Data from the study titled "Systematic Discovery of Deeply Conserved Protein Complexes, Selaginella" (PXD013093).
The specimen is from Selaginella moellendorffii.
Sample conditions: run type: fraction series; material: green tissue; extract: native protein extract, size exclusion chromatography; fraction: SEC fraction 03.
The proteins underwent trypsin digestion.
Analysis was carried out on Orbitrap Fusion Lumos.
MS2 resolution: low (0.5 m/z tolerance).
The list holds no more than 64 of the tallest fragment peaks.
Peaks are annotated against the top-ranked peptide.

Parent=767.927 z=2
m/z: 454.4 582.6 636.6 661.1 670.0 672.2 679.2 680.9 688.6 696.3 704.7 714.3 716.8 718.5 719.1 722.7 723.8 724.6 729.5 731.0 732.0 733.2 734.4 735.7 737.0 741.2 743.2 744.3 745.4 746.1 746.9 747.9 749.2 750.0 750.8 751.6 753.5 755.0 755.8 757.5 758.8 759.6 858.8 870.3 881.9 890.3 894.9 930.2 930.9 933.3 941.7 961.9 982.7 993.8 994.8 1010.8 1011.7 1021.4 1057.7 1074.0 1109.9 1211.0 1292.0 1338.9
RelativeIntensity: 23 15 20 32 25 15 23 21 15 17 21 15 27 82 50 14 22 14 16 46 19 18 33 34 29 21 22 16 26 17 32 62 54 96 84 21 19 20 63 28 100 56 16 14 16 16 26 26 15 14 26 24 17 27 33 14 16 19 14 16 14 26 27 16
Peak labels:
prec-18^2+	758.8
y13^2+	718.5
y9	994.8
b12	1292.0
b9-17	993.8
y11	1211.0
y4	454.4
b6-18	636.6
y7	753.5
y12	1338.9
y8	881.9
b9	1010.8
Putative IDs:
- VPQSEIQEVAPIPK: 98%
PTMs: none
Monoisotopic mass: 1533.8403 Da
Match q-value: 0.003
Neutral mass: 1533.839 Da
Residues whose order the peaks leave open: S4-E5, E8-V9, P11-I12, P13-K14